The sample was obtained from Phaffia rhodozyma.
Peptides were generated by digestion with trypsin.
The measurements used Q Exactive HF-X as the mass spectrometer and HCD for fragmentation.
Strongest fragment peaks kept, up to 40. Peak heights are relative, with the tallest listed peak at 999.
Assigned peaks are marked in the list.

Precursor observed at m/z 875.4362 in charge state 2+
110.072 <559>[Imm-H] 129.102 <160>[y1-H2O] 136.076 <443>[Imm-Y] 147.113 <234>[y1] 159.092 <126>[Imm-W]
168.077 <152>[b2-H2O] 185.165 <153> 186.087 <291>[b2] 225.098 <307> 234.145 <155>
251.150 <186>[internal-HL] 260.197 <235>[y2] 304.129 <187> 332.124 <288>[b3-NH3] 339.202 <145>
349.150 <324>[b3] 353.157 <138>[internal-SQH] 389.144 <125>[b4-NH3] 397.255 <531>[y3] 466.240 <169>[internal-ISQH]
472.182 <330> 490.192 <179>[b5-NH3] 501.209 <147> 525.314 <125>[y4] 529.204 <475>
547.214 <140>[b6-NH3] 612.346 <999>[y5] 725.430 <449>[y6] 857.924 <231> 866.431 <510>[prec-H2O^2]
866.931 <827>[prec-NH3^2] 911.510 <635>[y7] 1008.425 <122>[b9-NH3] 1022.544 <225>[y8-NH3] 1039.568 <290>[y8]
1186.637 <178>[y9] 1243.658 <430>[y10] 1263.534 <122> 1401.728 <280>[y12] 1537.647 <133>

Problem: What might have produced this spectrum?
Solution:
1. QGYGTGFQWISQHLK (0.99)

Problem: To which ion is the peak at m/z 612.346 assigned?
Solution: The peak at m/z 612.346 comes from y5, that is, the last 5 residues (SQHLK), charge 1+.

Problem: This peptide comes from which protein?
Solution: Small COPII coat GTPase SAR1 (A0A0F7SH71), residues 177 to 191.